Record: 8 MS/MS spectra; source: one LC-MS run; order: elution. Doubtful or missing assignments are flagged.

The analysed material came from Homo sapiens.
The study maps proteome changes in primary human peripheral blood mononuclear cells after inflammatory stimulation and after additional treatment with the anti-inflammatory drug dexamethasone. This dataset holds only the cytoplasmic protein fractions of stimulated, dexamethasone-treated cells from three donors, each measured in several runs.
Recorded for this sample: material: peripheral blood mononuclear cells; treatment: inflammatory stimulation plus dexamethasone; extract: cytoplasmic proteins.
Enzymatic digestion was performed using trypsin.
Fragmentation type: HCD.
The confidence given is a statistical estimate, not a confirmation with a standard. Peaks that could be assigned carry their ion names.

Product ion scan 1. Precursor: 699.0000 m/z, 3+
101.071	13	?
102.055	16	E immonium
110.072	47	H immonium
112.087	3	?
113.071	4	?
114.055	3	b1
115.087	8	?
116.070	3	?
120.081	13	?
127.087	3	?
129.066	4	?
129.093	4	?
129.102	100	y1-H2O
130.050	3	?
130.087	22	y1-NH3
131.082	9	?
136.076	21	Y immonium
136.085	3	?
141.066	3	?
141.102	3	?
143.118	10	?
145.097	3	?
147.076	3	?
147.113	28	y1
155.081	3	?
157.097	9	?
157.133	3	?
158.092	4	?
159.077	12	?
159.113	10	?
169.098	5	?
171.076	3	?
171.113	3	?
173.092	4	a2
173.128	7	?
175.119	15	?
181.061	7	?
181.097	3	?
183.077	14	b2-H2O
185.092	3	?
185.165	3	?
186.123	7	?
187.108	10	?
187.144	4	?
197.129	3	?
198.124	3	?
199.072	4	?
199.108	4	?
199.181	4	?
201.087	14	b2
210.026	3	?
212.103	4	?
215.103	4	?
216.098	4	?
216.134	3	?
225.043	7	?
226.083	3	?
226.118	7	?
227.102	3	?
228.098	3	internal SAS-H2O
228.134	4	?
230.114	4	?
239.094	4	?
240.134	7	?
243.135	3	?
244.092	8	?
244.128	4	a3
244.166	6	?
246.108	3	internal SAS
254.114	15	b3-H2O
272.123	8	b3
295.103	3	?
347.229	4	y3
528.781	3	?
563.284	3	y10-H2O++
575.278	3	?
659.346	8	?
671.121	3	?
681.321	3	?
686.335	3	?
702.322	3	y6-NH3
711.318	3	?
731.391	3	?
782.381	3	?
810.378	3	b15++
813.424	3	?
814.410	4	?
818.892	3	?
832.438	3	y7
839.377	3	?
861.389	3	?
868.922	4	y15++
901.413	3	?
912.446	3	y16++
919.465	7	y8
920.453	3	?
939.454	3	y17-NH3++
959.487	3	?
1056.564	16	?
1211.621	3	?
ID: (ac)-ASASTSKYNSHSLENESIK
Estimated probability: 99%
Matched intensity: 47%
Protein: Myotubularin (MTM1, Q13496)
Residues: 2-20
Observed mass: 2093.978 Da

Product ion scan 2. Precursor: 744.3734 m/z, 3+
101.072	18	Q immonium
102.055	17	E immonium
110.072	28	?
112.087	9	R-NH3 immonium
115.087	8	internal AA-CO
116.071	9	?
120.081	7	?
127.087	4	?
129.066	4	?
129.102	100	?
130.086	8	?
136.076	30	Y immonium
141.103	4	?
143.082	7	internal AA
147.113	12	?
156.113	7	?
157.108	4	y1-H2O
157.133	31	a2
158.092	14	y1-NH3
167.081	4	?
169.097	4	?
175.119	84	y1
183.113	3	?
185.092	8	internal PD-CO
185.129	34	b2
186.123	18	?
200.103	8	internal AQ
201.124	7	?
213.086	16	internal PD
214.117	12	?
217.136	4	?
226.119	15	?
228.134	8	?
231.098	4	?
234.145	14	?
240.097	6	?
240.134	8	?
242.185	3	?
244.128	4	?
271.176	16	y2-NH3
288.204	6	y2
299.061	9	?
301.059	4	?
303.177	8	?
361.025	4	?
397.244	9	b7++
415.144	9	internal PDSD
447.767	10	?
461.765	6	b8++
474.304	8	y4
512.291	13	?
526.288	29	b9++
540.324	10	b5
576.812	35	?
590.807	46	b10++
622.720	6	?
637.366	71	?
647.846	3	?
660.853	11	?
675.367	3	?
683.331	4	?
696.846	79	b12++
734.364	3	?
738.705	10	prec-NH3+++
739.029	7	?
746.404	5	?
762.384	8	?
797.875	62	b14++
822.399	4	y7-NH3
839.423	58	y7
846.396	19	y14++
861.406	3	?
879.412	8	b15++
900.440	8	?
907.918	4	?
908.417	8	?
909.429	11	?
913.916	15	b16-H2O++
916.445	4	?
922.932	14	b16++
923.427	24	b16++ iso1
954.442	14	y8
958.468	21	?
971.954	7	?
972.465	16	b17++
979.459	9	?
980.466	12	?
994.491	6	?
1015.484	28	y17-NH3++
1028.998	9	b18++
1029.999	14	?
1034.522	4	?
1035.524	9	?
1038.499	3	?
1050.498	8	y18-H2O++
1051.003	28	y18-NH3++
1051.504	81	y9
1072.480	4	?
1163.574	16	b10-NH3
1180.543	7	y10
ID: IAAQRPREEEPDSDYSVIR
Estimated probability: 99%
Matched intensity: 60%
Protein: CMRF35-like molecule 8 (CD300A, Q9UGN4)
Residues: 279-297
Observed mass: 2230.098 Da

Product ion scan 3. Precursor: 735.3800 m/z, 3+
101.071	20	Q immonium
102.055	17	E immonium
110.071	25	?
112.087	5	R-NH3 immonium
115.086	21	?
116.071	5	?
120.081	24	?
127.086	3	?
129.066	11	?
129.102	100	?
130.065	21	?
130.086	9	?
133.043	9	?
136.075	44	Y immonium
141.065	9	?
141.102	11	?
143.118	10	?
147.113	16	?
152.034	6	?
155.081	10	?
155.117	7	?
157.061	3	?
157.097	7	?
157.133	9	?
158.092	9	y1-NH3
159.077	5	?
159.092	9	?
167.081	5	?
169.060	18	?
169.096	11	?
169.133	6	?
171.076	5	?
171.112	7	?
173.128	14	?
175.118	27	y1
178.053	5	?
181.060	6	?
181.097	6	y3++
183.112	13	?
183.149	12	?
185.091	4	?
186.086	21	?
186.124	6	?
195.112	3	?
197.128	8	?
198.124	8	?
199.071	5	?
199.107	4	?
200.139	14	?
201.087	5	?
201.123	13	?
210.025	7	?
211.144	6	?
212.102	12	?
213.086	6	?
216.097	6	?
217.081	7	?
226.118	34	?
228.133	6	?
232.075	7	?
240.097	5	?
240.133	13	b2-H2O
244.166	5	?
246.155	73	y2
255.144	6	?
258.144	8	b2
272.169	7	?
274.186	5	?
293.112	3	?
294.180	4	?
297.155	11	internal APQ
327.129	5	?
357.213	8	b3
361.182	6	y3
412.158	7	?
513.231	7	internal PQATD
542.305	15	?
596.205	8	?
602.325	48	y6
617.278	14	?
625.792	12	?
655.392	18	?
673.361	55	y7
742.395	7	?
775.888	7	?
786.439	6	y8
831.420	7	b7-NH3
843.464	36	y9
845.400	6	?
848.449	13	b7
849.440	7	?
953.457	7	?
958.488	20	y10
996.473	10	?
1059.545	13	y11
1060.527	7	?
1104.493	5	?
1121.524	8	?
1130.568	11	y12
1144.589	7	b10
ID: KEVKYEAPQATDGLAGALDAR selected as M+1
Estimated probability: 65%
Other candidates: KEVKYEAPQ(deam)ATDGLAGALDAR, 20%
The 1 Da shift has two readings: isotope or deamidation.
Protein: Target of Myb1 membrane trafficking protein (TOM1, O60784)
Residues: 382-402
Observed mass: 2203.118 Da (M+1 peak)

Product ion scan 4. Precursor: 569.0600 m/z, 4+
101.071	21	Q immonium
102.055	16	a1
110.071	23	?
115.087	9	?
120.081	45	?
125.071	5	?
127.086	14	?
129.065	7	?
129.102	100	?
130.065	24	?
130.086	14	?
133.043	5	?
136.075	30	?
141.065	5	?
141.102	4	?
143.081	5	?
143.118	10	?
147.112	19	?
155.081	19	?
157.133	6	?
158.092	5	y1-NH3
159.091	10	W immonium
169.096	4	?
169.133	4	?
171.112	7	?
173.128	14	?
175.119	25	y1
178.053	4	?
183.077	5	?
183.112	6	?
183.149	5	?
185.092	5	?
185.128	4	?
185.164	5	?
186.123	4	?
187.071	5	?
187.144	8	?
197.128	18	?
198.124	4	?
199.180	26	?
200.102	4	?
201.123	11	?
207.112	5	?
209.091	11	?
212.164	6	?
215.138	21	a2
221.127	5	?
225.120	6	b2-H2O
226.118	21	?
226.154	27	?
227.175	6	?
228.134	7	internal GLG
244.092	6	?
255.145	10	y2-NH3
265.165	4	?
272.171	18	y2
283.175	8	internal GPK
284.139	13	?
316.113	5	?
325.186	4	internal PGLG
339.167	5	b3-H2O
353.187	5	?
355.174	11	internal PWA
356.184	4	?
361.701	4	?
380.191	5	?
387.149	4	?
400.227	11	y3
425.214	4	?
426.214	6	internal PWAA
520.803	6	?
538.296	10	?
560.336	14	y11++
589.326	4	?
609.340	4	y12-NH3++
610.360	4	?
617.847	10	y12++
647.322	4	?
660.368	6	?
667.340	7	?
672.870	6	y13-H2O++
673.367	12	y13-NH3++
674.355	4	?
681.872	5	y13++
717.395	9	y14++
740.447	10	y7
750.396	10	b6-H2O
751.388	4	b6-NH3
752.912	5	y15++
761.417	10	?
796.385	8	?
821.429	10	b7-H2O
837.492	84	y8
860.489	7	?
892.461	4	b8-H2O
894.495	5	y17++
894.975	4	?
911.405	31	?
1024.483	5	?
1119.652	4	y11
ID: ELNKPWAAQDGPKPGLGLQPR selected as M+1
Estimated probability: 90%
Matched intensity: 34%
Protein: Leucine-rich repeat-containing protein 25 (LRRC25, Q8N386)
Residues: 200-220
Observed mass: 2272.211 Da (M+1 peak)

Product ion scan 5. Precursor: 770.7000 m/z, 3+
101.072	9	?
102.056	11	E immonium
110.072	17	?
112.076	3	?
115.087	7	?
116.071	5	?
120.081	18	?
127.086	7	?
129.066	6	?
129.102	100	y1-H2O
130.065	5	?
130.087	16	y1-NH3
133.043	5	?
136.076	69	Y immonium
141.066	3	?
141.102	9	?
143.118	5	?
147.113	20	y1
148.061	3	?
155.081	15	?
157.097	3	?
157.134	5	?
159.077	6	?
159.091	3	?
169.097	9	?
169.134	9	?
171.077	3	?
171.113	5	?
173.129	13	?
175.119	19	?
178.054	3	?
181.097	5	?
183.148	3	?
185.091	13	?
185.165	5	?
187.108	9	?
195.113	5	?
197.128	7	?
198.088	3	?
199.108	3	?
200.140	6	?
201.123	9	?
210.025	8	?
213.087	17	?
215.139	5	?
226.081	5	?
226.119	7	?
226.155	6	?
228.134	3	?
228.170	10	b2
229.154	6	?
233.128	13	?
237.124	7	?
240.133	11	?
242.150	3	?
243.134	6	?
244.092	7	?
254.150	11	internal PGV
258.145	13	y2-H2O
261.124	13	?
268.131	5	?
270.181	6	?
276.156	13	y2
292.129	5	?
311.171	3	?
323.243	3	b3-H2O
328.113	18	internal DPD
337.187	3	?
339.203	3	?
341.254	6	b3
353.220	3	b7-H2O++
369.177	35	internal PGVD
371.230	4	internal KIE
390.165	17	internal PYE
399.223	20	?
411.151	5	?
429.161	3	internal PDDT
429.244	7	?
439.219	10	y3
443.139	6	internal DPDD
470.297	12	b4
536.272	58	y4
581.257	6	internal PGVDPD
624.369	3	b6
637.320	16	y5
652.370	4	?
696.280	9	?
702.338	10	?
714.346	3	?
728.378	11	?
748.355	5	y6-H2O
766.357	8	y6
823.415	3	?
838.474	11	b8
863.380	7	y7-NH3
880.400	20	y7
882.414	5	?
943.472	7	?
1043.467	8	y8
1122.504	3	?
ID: VKIEPGVDPDDTYNETPYEK selected as M+1
Estimated probability: 90%
Matched intensity: 51%
Protein: Aminopeptidase B (RNPEP, Q9H4A4)
Residues: 397-416
Observed mass: 2309.078 Da (M+1 peak)

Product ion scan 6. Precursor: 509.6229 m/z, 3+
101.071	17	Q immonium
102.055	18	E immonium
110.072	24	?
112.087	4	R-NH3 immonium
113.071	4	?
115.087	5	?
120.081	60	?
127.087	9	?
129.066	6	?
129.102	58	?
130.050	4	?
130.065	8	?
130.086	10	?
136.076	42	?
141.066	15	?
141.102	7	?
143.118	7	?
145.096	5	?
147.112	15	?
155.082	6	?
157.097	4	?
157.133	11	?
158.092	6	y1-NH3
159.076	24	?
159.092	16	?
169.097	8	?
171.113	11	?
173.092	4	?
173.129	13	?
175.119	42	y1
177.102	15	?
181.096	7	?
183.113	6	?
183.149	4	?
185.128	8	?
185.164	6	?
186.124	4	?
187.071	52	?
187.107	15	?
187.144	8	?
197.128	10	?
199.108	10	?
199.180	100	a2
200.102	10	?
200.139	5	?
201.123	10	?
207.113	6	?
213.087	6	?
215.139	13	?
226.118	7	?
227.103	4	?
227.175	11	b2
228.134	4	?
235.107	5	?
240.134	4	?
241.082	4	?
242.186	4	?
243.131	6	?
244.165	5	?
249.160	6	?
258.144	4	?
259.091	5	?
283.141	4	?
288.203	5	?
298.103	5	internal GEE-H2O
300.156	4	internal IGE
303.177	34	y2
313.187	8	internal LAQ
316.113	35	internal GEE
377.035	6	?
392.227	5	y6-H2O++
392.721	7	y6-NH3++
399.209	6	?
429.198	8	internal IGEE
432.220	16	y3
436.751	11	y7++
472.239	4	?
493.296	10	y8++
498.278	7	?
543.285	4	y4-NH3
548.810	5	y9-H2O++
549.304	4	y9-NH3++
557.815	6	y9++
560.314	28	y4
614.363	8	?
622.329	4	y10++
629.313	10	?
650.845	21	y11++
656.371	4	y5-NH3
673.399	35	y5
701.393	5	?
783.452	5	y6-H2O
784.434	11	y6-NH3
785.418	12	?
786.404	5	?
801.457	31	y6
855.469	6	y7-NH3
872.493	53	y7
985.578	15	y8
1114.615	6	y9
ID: LIGEELAQLKEQR
Estimated probability: 99%
Matched intensity: 45%
Protein: Ataxin-3 (ATXN3, P54252)
Residues: 191-203
Observed mass: 1525.847 Da

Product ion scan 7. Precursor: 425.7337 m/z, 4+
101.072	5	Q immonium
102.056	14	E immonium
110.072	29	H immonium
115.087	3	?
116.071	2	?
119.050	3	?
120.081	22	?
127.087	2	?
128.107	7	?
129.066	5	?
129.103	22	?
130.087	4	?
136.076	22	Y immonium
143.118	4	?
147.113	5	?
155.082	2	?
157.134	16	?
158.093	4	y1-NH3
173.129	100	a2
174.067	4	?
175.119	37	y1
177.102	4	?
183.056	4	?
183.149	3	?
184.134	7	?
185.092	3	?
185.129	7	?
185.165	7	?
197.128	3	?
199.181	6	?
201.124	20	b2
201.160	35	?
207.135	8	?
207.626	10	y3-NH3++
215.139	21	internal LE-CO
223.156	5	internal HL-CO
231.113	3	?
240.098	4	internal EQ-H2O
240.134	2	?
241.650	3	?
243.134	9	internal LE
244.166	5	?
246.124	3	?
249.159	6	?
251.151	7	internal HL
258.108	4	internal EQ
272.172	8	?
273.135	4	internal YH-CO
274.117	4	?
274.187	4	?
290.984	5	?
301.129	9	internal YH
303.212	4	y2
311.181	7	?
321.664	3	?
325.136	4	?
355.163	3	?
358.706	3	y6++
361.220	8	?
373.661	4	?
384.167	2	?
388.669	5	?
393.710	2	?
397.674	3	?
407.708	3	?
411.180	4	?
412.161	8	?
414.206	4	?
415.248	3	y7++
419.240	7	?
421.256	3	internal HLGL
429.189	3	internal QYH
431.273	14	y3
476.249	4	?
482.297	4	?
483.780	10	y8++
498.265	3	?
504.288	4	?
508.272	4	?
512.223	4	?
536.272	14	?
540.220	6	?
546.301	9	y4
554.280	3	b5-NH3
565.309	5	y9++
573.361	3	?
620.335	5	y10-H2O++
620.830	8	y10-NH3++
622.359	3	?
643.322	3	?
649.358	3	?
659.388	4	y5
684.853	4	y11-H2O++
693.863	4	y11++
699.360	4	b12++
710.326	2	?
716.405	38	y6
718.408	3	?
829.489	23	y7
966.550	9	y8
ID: SLLEQYHLGLDQKR
Estimated probability: 99%
Matched intensity: 56%
Protein: Beta-glucuronidase (GUSB, P08236)
Residues: 564-577
Observed mass: 1698.906 Da

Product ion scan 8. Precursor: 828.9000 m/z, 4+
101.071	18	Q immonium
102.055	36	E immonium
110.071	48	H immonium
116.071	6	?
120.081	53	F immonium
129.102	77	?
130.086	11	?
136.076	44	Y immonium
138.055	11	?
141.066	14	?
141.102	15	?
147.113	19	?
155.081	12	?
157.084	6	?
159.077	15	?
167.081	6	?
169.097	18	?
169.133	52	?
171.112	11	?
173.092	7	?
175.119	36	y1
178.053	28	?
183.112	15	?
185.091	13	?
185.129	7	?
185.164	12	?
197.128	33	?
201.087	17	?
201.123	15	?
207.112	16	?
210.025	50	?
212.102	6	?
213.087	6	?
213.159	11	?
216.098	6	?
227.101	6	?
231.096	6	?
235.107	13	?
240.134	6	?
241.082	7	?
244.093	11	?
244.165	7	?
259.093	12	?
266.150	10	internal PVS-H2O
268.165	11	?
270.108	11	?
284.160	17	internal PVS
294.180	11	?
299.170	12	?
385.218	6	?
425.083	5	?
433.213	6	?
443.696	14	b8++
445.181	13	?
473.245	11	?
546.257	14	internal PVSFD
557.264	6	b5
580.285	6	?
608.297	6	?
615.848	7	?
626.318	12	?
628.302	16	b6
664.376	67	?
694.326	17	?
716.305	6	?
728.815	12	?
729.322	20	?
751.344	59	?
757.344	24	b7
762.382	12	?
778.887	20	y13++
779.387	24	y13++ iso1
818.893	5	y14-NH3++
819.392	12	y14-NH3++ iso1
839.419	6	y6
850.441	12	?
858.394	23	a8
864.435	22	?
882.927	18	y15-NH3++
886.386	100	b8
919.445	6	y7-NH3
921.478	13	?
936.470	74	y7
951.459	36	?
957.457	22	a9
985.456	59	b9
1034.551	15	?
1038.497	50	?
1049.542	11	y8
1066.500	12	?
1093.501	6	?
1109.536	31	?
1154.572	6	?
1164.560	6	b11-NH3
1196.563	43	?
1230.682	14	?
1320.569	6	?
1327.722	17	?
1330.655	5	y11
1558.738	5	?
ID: SRPSEAEEVPVSFDQPPEGSHLPC(cam)YNKVR selected as M+1
Estimated probability: 85%
Matched intensity: 38%
Protein: CapZ-interacting protein (RCSD1, Q6JBY9)
Residues: 132-160
Observed mass: 3311.571 Da (M+1 peak)